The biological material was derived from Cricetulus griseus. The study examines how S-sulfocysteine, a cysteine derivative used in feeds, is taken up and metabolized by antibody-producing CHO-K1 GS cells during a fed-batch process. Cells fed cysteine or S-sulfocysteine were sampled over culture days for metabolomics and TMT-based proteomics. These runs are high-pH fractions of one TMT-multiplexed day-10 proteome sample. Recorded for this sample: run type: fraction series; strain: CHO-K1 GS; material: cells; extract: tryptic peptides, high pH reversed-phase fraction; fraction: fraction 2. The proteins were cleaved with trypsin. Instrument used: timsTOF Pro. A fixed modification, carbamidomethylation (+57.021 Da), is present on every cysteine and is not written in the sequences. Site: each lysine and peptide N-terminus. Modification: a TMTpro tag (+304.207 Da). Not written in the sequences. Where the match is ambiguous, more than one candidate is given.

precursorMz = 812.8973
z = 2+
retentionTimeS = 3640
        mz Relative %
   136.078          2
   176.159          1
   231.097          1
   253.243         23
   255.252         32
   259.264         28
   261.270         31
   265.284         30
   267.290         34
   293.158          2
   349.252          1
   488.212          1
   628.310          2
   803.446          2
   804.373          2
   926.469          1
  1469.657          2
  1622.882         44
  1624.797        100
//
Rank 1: YCADCEAK
Reliability: 0.90
Alternatives: none found
Formula: C56[13C]14H111N13[15N]4O22S2; Theoretical neutral mass: 1623.7882 Da; Share of listed intensity explained: 31%; Cleavages seen: 2 of 7; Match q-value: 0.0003; Protein: Stromal membrane-associated protein 1 isoform X3 (Smap1, A0A9J7F6H1); Precursor neutral mass: 1623.780 Da; Residues the ladder does not order: Y1-C2, D4-K8
Labelled peaks: 136.078 [imm(Y)], 628.310 [b2], 804.373 [prec-NH3^2+], 926.469 [y5], 1624.797 [prec]